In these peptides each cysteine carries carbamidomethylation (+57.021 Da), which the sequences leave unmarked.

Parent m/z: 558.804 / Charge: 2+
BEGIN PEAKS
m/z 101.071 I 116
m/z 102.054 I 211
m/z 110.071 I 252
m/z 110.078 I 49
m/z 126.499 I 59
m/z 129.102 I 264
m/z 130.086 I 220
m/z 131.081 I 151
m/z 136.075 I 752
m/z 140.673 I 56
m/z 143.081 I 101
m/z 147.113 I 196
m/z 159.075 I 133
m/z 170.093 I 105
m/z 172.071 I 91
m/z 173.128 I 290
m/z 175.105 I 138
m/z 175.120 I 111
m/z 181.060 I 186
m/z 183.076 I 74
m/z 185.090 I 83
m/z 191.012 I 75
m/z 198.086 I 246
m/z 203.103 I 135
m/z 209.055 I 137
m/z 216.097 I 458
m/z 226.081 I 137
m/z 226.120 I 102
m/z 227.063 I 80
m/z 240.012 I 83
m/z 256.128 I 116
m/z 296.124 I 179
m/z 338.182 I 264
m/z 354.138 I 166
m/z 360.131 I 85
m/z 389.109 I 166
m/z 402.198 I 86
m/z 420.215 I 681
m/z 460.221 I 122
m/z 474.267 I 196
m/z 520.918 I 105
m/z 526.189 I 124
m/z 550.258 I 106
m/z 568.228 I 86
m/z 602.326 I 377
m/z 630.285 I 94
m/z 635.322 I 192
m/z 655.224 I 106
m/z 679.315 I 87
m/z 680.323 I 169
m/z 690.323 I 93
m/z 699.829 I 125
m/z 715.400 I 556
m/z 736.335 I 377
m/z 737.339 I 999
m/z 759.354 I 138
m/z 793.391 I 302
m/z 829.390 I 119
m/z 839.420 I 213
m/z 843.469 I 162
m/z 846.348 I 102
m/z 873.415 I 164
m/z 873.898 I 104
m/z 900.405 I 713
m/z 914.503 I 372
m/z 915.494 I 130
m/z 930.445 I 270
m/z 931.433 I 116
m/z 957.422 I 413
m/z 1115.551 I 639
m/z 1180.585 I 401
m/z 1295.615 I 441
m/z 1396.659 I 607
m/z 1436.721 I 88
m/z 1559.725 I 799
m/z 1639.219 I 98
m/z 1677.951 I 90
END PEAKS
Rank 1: TTAQLQAVER - high
PTMs: none
Chemical formula: C46H81N15O17
Share of listed intensity explained: 12%
Backbone bonds with an ion: 6 of 9
Measured neutral mass: 1115.593 Da
Residues the ladder does not order: A7-E9
Assigned peaks:
* 175.120 = y1
* 474.267 = y4
* 602.326 = y5
* 843.469 = y7
* 914.503 = y8
* 203.103 = b2
* 402.198 = b4
* 185.090 = b2-H2O
* 256.128 = b3-H2O
* 175.105 = a2
* 101.071 = imm(Q)
* 102.054 = imm(E)

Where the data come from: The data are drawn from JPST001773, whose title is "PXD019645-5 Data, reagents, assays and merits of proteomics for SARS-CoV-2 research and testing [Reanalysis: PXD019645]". Digestion enzyme: trypsin. Tandem mass spectra were obtained on Orbitrap Fusion Lumos.